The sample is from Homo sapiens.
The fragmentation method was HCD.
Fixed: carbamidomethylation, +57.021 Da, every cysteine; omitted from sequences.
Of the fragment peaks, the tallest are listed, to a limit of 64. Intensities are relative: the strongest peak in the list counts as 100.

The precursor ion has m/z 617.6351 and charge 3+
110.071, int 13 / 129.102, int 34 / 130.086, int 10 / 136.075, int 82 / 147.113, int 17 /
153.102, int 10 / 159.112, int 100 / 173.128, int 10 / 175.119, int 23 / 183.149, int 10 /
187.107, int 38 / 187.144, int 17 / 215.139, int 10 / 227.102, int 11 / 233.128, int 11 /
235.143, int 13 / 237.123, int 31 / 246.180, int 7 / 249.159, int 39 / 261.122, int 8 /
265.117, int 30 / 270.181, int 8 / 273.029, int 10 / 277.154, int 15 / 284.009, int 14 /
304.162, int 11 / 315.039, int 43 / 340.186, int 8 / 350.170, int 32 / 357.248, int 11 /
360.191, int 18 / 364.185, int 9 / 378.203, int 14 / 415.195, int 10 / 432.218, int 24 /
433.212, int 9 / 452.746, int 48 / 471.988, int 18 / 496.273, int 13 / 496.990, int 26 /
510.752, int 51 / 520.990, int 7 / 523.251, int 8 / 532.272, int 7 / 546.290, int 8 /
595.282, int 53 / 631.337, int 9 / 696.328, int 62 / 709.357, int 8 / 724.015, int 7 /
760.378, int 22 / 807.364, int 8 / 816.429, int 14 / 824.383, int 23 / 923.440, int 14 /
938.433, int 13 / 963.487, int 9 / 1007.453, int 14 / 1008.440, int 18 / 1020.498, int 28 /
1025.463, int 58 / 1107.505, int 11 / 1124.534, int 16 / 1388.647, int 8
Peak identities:
159.112: a_2
136.075: Imm-Y
696.328: y_5
1025.463: y_8
595.282: y_4
249.159: int(YI-CO)
187.107: b_2
350.170: b_3
237.123: int(TY-CO)
265.117: int(TY)
432.218: y_3
175.119: y_1
824.383: y_6
360.191: int(YIT-H2O)
1008.440: y_8-NH3
187.144: int(IT-CO)
1124.534: y_9
277.154: int(YI)
1007.453: y_8-H2O
378.203: int(YIT)
938.433: y_7
304.162: y_2
1107.505: y_9-NH3
215.139: int(IT)
415.195: y_3-NH3
364.185: int(TYV)
807.364: y_6-NH3
1388.647: y_11
709.357: b_6-H2O
546.290: b_5-H2O
Proposed sequence: SVYITYVSNQTYQER
ID confidence: 0.99
Chemical formula: C82H123N21O28
Backbone bonds with an ion: 12 of 14
From protein: Ephexin-1 (NGEF, Q8N5V2)
Position in protein: 361-375